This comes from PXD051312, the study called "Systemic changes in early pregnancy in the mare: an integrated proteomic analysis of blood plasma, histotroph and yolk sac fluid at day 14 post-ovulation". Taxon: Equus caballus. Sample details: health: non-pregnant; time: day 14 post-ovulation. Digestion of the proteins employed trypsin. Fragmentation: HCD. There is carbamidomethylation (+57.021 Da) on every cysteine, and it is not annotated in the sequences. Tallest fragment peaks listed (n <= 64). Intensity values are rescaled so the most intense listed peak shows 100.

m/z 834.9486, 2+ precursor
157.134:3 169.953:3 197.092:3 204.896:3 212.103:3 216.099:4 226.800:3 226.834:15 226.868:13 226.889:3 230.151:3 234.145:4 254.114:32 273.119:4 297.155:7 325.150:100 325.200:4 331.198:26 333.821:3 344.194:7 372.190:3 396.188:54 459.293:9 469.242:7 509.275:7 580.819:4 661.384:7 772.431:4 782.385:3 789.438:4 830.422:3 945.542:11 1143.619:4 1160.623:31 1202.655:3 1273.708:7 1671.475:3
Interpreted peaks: y2 (234.145), y3 (331.198), y4 (459.293), y6 (661.384), y9 (945.542), y11 (1160.623), y11(2+) (580.819), y12 (1273.708), b2 (197.092), b3 (254.114), b4 (325.150), b5 (396.188), b6 (509.275), a4 (297.155), SQ internal (216.099), TK internal (230.151), SQG internal (273.119), SQGV internal (372.190)
Likeliest peptide: VN(-nh3)GAAISQGVQTTKPSK (0.75); else none of these (0.25)